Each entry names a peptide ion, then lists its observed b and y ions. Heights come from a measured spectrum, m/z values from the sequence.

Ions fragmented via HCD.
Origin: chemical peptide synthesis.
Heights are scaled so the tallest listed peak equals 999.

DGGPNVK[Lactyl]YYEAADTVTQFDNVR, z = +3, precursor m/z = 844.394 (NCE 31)
173.06 = 15 "b2" / 175.12 = 727 "y1" / 274.19 = 89 "y2" / 327.13 = 44 "b4"
388.23 = 271 "y3" / 441.17 = 197 "b5" / 503.26 = 140 "y4" / 533.75 = 27 "b9++"
540.24 = 385 "b6" / 598.27 = 111 "b10++" / 633.31 = 46 "y11++" / 633.79 = 36 "b11++"
650.33 = 447 "y5" / 669.30 = 29 "b12++" / 740.36 = 232 "b7" / 777.34 = 48 "b14++"
778.38 = 270 "y6" / 814.88 = 23 "y14++" / 877.40 = 12 "b16++" / 879.43 = 999 "y7"
903.42 = 126 "b8" / 978.50 = 137 "y8" / 1066.48 = 99 "b9" / 1079.55 = 115 "y9"
1194.57 = 70 "y10" / 1195.53 = 68 "b10" / 1208.57 = 30 "y21++" / 1265.61 = 104 "y11"
1336.65 = 64 "y12" / 1465.69 = 18 "y13"

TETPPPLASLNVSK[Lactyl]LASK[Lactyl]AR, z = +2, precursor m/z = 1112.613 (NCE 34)
175.12 = 179 "y1" / 231.10 = 125 "b2" / 332.15 = 54 "b3" / 446.27 = 37 "y3"
533.30 = 97 "y4" / 604.34 = 119 "y5" / 717.43 = 55 "y6" / 849.99 = 85 "y15++"
898.52 = 999 "y16++" / 947.04 = 936 "y17++" / 1004.57 = 283 "y8" / 1103.64 = 80 "y9"
1217.68 = 309 "y10" / 1330.77 = 160 "y11" / 1417.80 = 376 "y12" / 1488.84 = 231 "y13"
1601.92 = 76 "y14" / 1698.97 = 308 "y15" / 1796.03 = 313 "y16"

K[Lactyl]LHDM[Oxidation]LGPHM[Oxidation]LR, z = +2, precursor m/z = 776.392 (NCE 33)
175.12 = 999 "y1" / 288.20 = 170 "y2" / 451.27 = 781 "b3" / 566.29 = 335 "b4"
619.79 = 572 "y10++" / 669.35 = 206 "y5" / 726.37 = 407 "y6" / 839.46 = 267 "y7"
1101.52 = 202 "y9"